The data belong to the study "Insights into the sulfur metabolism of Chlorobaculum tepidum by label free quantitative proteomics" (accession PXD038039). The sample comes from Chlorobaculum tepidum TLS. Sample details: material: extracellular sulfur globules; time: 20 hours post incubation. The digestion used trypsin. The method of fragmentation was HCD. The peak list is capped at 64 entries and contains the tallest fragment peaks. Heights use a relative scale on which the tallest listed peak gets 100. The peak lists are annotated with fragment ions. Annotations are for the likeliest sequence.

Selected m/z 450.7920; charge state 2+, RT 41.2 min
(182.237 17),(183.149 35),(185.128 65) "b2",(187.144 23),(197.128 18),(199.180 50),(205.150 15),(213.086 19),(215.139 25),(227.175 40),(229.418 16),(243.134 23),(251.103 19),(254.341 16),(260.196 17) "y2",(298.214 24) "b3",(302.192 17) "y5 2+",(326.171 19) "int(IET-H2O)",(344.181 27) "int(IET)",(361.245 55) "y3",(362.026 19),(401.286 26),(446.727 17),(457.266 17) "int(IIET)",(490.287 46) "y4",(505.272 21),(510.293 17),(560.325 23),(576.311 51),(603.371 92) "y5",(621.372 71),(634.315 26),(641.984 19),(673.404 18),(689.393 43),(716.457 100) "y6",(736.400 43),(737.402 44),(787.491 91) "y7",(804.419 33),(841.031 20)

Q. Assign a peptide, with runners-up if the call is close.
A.
#1 LAIIETLK: 99%

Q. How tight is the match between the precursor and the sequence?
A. Theory gives m/z 450.7919; the error is then +0.3 ppm.